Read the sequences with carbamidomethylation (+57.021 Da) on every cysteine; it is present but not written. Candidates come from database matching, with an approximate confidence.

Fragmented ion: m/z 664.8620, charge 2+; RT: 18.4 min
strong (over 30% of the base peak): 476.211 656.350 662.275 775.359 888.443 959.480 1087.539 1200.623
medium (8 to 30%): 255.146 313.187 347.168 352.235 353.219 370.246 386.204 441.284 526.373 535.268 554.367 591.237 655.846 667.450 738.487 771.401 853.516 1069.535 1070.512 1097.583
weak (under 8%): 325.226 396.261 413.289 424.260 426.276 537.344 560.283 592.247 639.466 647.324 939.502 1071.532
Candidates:
- KLQALLADEDGR | 99%
Molecular formula: C56H97N17O20
Monoisotopic mass: 1327.7096 Da
Share of listed intensity explained: 91%
Cleavages seen: 10 of 11
Source protein: Type VI secretion system-associated protein (MXAN_4807, Q1D305)
Location: 139-150
Organism: Myxococcus xanthus
Order taken from the database: G11-R12
Fragment assignments:
| m/z | ion |
|---|---|
| 347.168 | y3 |
| 476.211 | y4 |
| 591.237 | y5 |
| 662.275 | y6 |
| 775.359 | y7 |
| 888.443 | y8 |
| 959.480 | y9 |
| 1087.539 | y10 |
| 1200.623 | y11 |
| 370.246 | b3 |
| 441.284 | b4 |
| 554.367 | b5 |
| 667.450 | b6 |
| 738.487 | b7 |
| 853.516 | b8 |
| 1097.583 | b10 |
| 1069.535 | y10-H2O |
| 1070.512 | y10-NH3 |
| 535.268 | y10-H2O++ |
| 352.235 | b3-H2O |
| 353.219 | b3-NH3 |
| 424.260 | b4-NH3 |
| 537.344 | b5-NH3 |
| 325.226 | b6-H2O++ |
| 413.289 | a4 |
| 526.373 | a5 |
| 656.350 | p-NH3++ |
| 313.187 | int(LQA) |

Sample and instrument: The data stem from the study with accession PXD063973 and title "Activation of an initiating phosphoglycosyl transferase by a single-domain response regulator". The sample was taken from Myxococcus xanthus DK 1622. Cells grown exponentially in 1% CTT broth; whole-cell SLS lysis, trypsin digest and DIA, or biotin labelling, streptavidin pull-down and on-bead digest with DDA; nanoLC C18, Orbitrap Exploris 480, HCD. Sample conditions: strain: DK1622 background; material: cells. Digested with trypsin. Acquired on Orbitrap Exploris 480 with HCD.